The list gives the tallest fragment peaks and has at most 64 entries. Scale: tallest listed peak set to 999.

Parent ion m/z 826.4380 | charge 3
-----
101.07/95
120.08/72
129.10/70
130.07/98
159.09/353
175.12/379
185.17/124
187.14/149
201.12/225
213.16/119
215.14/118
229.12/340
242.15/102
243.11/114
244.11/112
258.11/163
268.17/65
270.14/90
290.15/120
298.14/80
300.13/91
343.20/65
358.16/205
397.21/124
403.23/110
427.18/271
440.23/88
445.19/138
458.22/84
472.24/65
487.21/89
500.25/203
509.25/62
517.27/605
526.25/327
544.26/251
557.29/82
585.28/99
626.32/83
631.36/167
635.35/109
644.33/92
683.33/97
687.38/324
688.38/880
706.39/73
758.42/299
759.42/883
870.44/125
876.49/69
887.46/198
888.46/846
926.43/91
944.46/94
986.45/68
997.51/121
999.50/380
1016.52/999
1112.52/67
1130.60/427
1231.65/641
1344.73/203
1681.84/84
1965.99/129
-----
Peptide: LVLWGNLAQALLAQGSHQEC[+57.0215]IR
Confidence: 0.60
Observed mass: 2476.292 Da
Ions assigned: imm. Q at 101.07, imm. W at 159.09, y_1 at 175.12, a_2 at 185.17, b_2 at 213.16, y_8 at 986.45, y_15 at 1681.84, y_18 at 1965.99

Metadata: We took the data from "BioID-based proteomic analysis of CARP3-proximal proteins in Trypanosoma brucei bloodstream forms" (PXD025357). Origin (species): Trypanosoma brucei. The sample: material: cells; time: bloodstream form. Digestion: trypsin. MS/MS acquired on Q Exactive. Fragments with a clear isotope pattern were recalculated as singly charged ions.